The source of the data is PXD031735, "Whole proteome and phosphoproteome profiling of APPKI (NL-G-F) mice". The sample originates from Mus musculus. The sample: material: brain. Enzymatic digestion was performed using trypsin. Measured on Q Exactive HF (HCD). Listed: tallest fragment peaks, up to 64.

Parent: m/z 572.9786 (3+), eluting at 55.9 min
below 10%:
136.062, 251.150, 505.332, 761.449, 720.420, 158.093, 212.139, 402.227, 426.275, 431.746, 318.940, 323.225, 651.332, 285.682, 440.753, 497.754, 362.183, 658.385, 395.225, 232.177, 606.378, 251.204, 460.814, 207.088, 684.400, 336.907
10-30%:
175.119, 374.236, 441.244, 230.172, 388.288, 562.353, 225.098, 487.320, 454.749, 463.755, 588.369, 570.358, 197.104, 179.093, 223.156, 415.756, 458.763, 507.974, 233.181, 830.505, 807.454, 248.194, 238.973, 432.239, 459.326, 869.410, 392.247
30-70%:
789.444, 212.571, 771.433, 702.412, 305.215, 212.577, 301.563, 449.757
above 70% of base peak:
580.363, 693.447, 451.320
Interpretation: (tmtpro)-SLTNS(ph)HLEK(tmtpro)
Est. probability: 0.55
Could also be: (tmtpro)-SLT(ph)NSHLEK(tmtpro), 0.40
The fragments leave the site open.
Protein: Sodium-coupled neutral amino acid symporter 1 (Slc38a1, Q8K2P7); Residues: 52-60
Explained peaks, taking the likeliest candidate: [(580.36, "y(2)"), (693.45, "y(3)"), (451.32, "y(1)"), (789.44, "b(5)-H3PO4"), (702.41, "b(4)-H2O"), (305.22, "cleaved tag"), (562.35, "y(2)-H2O"), (487.32, "b(2)-H2O"), (463.76, "b(6)-H3PO4^2"), (588.37, "b(3)-H2O"), (223.16, "internal HL-CO"), (415.76, "y(4)^2"), (830.51, "y(4)"), (869.41, "b(5)-H2O"), (392.25, "b(1)"), (251.15, "internal HL"), (505.33, "b(2)"), (720.42, "b(4)"), (606.38, "b(3)")]